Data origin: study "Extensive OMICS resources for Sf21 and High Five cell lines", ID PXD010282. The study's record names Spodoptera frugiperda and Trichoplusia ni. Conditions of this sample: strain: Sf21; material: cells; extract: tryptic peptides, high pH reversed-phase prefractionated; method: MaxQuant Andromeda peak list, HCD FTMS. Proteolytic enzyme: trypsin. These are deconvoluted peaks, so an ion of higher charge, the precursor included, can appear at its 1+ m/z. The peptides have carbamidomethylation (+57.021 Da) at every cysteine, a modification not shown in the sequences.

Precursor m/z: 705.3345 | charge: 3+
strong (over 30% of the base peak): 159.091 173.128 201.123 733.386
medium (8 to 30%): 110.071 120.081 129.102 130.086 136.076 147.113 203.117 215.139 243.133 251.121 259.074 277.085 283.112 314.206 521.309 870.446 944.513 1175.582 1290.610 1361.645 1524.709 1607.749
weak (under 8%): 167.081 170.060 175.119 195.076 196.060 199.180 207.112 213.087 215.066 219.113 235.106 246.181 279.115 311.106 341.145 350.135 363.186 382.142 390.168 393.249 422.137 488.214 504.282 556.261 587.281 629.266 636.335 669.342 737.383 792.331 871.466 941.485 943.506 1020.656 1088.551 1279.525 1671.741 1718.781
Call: SLLEM[Oxidation]YADSFAHPDQFVK
Chance of being right: 99%
Chemical formula: C96H140N22O30S | Precursor mass error: -0.5 ppm | Intensity explained: 79% | Bond coverage: 16 of 17 | Precursor neutral mass: 2112.982 Da | Order not fixed by the main ion series: S1-L2
Explained peaks: 110.071 -> immonium H, 120.081 -> immonium F, 129.102 -> y1-H2O+, 130.086 -> y1-NH3+, 136.076 -> immonium Y, 147.113 -> y1+, 173.128 -> a2+, 201.123 -> b2+, 207.112 -> internal YA-CO, 213.087 -> internal PD, 215.139 -> internal LE-CO, 219.113 -> internal FA, 235.106 -> internal YA, 243.133 -> internal LE, 246.181 -> y2+, 259.074 -> internal EM[Oxidation]-H2O, 277.085 -> internal EM[Oxidation], 283.112 -> internal M[Oxidation]Y-CO, 311.106 -> internal M[Oxidation]Y, 314.206 -> b3+, 341.145 -> internal PDQ, 350.135 -> internal YAD, 382.142 -> internal M[Oxidation]YA, 390.168 -> internal LEM[Oxidation], 393.249 -> y3+, 488.214 -> internal PDQF, 504.282 -> y4-NH3+, 521.309 -> y4+, 587.281 -> internal PDQFV, 636.335 -> y5+, 733.386 -> y6+, 870.446 -> y7+, 941.485 -> y8+, 1088.551 -> y9+, 1175.582 -> y10+, 1290.610 -> y11+, 1361.645 -> y12+, 1524.709 -> y13+, 1607.749 -> y14-CH4SO+, 1671.741 -> y14+